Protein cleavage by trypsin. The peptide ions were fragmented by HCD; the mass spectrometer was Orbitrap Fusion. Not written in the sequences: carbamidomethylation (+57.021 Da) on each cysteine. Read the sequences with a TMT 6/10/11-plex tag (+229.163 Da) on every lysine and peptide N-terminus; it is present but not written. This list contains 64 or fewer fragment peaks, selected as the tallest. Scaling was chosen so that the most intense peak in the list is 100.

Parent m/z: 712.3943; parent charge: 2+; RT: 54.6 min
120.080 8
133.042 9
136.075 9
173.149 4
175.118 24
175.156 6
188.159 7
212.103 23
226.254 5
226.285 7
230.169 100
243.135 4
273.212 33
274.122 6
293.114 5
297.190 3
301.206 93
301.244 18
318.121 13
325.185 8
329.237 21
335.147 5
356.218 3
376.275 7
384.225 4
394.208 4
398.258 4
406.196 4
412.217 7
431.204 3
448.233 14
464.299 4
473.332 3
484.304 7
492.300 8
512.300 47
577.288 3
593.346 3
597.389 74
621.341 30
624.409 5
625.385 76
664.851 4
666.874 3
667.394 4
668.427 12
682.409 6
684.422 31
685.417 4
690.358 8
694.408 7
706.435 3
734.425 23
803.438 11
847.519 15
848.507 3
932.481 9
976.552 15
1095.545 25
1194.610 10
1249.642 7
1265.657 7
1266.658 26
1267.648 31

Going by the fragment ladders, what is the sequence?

A neutral mass of 1422.774 Da follows from the precursor at m/z 712.3943 with charge 2+.

The y-ion series, read from the C-terminus, with a start of 19.018 (water plus a proton):
y1 175.118: +156.100 = R
y2 335.147: +160.029 = C(+57.02)
y3 448.233: +113.086 = L/I
y5 690.358: +242.125 = a gap that could be E + L/I
y6 803.438: +113.080 = L/I
y7 932.481: +129.043 = E
y8 1095.545: +163.064 = Y
Gap from the last y ion to MH+: 328.24 = V with the terminal +229.16

b series, N-terminal end first, starting from the mass of a proton (1.007):
b1 329.237: +328.230 = V with the terminal +229.16
b2 492.300: +163.063 = Y
b3 621.341: +129.041 = E
b4 734.425: +113.084 = L/I
b6 976.552: +242.127 = a gap that could be E + L/I
Remaining mass between the last b ion and MH+ - H2O: 429.22 = a gap of unknown composition

Reading, N- to C-terminus: VYEL<242.127>LCR (unresolved stretches are given as masses). Mass does not tell L from I, so L stands for either.

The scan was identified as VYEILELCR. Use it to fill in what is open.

242.127: LE, 242.127 by calculation
Total: 1422.774 Da calculated, 1422.774 Da from the precursor.

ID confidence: 0.99
Assigned peaks: 133.04 imm C(cam) | 136.08 imm Y | 175.12 y1+ | 230.17 tag ion | 301.24 a1+ | 318.12 y2-NH3+ | 329.24 b1+ | 335.15 y2+ | 356.22 int(EIL) | 406.20 int(YEI) | 431.20 y3-NH3+ | 448.23 y3+ | 492.30 b2+ | 593.35 a3+ | 621.34 b3+ | 690.36 y5+ | 706.44 a4+ | 734.43 b4+ | 803.44 y6+ | 932.48 y7+ | 976.55 b6+ | 1095.55 y8+